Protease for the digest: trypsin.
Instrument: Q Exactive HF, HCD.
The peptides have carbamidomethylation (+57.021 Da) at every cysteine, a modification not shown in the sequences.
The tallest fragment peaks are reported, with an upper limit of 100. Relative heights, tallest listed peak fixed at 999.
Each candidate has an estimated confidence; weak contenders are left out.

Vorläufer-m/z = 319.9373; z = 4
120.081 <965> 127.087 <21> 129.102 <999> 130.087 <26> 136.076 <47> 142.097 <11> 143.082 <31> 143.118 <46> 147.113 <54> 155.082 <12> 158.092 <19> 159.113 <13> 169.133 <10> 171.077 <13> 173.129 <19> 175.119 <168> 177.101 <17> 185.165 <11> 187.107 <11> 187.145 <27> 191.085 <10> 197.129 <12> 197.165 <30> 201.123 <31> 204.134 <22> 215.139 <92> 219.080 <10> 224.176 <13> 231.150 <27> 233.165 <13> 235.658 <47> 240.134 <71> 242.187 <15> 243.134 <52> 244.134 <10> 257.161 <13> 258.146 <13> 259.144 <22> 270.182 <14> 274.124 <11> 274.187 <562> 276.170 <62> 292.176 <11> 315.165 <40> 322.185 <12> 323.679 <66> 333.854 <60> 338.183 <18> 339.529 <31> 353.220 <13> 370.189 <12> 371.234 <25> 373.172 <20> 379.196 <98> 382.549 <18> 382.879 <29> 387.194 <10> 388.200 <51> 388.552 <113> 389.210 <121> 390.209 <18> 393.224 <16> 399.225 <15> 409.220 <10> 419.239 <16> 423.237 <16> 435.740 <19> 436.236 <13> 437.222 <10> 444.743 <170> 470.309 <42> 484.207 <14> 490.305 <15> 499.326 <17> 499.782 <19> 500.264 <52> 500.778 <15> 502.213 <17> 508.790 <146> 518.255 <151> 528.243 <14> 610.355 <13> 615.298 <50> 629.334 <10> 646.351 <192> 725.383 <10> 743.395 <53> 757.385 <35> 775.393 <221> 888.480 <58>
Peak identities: 175.119 -> y1; 274.187 -> y2; 389.210 -> y3; 518.255 -> y4; 646.351 -> y5; 323.679 -> y5^2+; 775.393 -> y6; 388.200 -> y6^2+; 888.480 -> y7; 444.743 -> y7^2+; 508.790 -> y8^2+; 339.529 -> y8^3+; 388.552 -> y9^3+; 158.092 -> y1-NH3; 257.161 -> y2-NH3; 315.165 -> y5-NH3^2+; 757.385 -> y6-H2O; 379.196 -> y6-H2O^2+; 435.740 -> y7-H2O^2+; 499.782 -> y8-H2O^2+; 371.234 -> b6-H2O^2+; 233.165 -> a2; 215.139 -> internal IE-CO; 240.134 -> internal EK-H2O; 242.187 -> internal KI; 243.134 -> internal IE; 258.146 -> internal EK; 276.170 -> internal FK; 373.172 -> internal KED; 499.326 -> internal KIEK; 502.213 -> internal EKED; 120.081 -> imm. F
Potential peptides: {"IFKIEKEDVR": "99%"}
PTMs: none
Formula: C58H97N15O17
Monoisotopic mass: 1275.7187 Da
Precursor error: +1.1 ppm
Bonds covered: 9 of 9
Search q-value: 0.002
Neutral mass: 1275.720 Da
Stretches of unproven order: none